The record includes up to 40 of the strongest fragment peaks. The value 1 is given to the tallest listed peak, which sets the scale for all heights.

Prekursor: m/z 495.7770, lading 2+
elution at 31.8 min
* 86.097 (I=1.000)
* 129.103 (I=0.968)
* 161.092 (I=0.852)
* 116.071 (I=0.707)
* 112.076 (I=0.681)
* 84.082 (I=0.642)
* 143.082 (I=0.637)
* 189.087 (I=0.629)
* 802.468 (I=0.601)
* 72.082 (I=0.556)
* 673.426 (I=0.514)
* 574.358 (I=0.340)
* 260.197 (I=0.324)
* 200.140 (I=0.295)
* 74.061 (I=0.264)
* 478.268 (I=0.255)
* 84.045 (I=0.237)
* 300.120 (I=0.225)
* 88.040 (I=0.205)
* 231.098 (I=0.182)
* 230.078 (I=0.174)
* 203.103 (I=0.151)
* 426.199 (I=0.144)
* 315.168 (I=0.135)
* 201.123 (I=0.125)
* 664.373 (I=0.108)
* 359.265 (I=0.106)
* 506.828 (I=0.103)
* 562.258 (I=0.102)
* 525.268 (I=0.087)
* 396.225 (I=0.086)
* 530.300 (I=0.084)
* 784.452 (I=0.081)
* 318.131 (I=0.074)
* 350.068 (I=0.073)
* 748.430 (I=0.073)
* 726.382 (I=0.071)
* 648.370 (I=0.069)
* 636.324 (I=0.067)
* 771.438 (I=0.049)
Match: STEVNTVLK
Posterior probability: 0.99
Mods: none | Elemental formula: C42H75N11O16 | Calculated monoisotopic mass: 989.5393 Da | Precursor error: +0.1 ppm | Cleavages seen: 5 of 8 | Protein match: NTF2 domain-containing protein (PF3D7_1423700, Q8ILL5) | Residues: 1234-1242 | Taxon: Plasmodium falciparum | Observed mass: 989.539 Da
Interpreted peaks:
mz,ion
86.097,immonium L/I
129.103,y1-18
161.092,a2
84.082,immonium K-17
189.087,b2
802.468,y7
72.082,immonium V
673.426,y6
574.358,y5
260.197,y2
74.061,immonium T
84.045,immonium E-18
300.120,b3-18
231.098,int(TE)
203.103,int(TE-28)
315.168,int(VNT)
201.123,int(TV)
359.265,y3
784.452,y7-18
318.131,b3

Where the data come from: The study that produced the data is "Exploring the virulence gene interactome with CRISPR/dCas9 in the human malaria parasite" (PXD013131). The material is from Plasmodium falciparum 3D7. Formaldehyde cross-linked ring-stage parasites, nuclear chromatin sonicated, anti-HA immunoprecipitation of dCas9-3HA, on-bead trypsin/LysC digestion, C18 StageTip desalting; nanoLC-MS/MS data-dependent label-free on Q Exactive HF-X. Sample conditions: strain: 3D7. Protease used: trypsin. The fragmentation method was HCD, and the measurements were made on Q Exactive HF-X.